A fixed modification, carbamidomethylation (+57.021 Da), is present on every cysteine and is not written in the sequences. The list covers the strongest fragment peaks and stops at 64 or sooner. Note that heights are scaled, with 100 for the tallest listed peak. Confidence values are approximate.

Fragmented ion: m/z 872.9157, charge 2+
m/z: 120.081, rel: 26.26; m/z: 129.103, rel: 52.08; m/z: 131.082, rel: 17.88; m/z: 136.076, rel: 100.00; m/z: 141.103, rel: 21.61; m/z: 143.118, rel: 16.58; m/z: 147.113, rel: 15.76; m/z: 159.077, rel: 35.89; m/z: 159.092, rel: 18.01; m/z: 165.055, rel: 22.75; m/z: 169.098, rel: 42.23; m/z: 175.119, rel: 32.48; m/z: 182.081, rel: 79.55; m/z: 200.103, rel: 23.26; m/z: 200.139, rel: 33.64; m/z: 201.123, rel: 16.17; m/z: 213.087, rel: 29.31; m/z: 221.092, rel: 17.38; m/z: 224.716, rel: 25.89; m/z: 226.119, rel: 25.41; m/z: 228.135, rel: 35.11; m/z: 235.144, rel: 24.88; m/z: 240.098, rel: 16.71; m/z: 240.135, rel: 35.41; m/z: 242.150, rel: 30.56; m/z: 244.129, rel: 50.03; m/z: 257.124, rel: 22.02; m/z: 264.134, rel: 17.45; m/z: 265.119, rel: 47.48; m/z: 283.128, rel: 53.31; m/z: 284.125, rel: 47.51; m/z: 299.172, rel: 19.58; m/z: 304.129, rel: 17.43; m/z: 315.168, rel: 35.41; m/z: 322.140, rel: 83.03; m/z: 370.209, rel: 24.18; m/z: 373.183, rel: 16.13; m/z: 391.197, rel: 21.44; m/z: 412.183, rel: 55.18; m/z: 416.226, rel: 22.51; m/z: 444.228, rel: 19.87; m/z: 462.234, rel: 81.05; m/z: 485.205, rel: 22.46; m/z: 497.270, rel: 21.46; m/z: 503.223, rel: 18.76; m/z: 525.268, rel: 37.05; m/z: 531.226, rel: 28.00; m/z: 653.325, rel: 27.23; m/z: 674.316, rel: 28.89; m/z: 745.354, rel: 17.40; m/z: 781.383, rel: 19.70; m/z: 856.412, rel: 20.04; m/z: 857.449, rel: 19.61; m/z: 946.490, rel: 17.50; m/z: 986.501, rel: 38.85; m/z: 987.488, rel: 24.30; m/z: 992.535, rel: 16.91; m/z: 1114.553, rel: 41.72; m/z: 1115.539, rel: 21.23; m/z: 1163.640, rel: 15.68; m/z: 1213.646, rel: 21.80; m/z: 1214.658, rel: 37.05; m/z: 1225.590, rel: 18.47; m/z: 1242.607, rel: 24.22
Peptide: KDFAPDAQLQQYGTY (confidence 0.99)
Modified residues: none; Elemental formula: C79H113N19O26; Calculated monoisotopic mass: 1743.8104 Da; Bonds covered: 10 of 14; Cleavage: one end was not made by the enzyme; Order not shown by the fragments: K1-D2, P5-D6, Q8-L9, Y12-G13
Assignments:
y1	182.08
y2	283.13
y4	503.22
b2	244.13
b3	391.20
b4	462.23
b6	674.32
b7	745.35
b7 2+	373.18
b9	986.50
b10	1114.55
b11	1242.61
y2-H2O	265.12
y3-H2O	322.14
y4-H2O	485.21
b2-H2O	226.12
b4-H2O	444.23
b11-NH3	1225.59
int GT-CO	131.08
int AP-CO	141.10
int GT	159.08
int AP	169.10
int AQ	200.10
int PD	213.09
int YG	221.09
int QL	242.15
int QQ	257.12
int APD	284.13
int QLQ	370.21
int PDAQ	412.18
int PDAQL	525.27
int PDAQLQ	653.33
imm(F)	120.08
imm(Y)	136.08

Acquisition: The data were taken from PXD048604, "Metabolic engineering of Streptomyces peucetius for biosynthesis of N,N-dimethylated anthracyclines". The sample derives from Streptomyces peucetius subsp. caesius. The protease here was trypsin. Instrument and fragmentation method: Q Exactive HF, HCD.